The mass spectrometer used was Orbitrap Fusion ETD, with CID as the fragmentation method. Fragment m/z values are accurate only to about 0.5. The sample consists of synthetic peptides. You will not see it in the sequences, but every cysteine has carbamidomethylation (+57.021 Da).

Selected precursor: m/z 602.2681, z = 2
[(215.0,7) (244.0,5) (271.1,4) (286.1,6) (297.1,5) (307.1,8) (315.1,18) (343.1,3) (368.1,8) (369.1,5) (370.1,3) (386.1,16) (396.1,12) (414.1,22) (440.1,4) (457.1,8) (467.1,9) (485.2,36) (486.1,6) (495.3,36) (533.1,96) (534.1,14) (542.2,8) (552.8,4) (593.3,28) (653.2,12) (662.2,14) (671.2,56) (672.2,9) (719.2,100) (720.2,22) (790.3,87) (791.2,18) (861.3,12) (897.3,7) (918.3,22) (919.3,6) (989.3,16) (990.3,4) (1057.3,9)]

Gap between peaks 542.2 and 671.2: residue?
They sit 129.0 apart, and that matches glutamate (E) (residue mass 129.0).

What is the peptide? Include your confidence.
#1 VDAGAAGEPECK (prob. 0.99)

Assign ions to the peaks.
215.0 [b_2]; 286.1 [b_3]; 307.1 [y_2]; 315.1 [a_4]; 343.1 [b_4]; 386.1 [a_5]; 396.1 [b_5-18]; 414.1 [b_5]; 457.1 [a_6]; 467.1 [b_6-18]; 485.2 [b_6]; 486.1 [b_6 isotope]; 495.3 [y_10^2+]; 533.1 [y_4]; 534.1 [y_4 isotope]; 542.2 [b_7]; 552.8 [y_11^2+]; 593.3 [parent-18^2+]; 653.2 [b_8-18]; 662.2 [y_5]; 671.2 [b_8]; 672.2 [b_8 isotope]; 719.2 [y_6]; 720.2 [y_6 isotope]; 790.3 [y_7]; 791.2 [y_7 isotope]; 861.3 [y_8]; 897.3 [b_10]; 918.3 [y_9]; 919.3 [y_9 isotope]; 989.3 [y_10]; 990.3 [y_10 isotope]; 1057.3 [b_11]

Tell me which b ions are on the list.
b2, b3, b4, b5, b6, b7, b8, b10 and b11.

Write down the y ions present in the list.
y2, y4, y5, y6, y7, y8, y9, y10 and y11.

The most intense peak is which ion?
At m/z 719.2: y_6, corresponding to the last 6 residues (GEPECK), charge 1+.